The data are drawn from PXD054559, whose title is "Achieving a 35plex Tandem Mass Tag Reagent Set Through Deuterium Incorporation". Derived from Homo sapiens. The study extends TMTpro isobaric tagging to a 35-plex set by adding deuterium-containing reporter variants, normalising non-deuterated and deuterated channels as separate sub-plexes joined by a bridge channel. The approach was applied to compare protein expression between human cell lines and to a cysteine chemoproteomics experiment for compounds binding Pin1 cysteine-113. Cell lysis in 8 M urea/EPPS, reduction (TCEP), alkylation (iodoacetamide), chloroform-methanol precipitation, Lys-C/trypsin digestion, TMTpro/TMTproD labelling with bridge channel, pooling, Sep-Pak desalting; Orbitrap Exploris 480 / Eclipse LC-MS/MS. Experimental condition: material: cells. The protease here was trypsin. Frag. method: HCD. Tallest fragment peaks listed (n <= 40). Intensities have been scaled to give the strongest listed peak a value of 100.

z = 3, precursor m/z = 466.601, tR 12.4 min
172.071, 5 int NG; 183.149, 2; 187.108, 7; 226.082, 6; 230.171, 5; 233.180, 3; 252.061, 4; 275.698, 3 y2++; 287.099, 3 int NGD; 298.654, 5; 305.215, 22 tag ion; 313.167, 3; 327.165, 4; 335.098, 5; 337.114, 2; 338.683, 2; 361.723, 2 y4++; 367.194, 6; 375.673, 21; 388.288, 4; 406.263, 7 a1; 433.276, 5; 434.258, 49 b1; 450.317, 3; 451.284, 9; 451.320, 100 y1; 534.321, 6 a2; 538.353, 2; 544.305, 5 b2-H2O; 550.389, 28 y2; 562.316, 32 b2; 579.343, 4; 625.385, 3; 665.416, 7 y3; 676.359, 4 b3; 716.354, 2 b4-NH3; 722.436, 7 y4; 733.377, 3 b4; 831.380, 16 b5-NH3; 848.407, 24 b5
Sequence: [+304.2071]-EQNGDVK[+304.2071] (prob. 99%)
Modified residues: a TMTpro tag on the N-terminus and a TMTpro tag on K7; Share of listed intensity explained: 75%; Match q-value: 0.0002; Order not shown by the fragments: none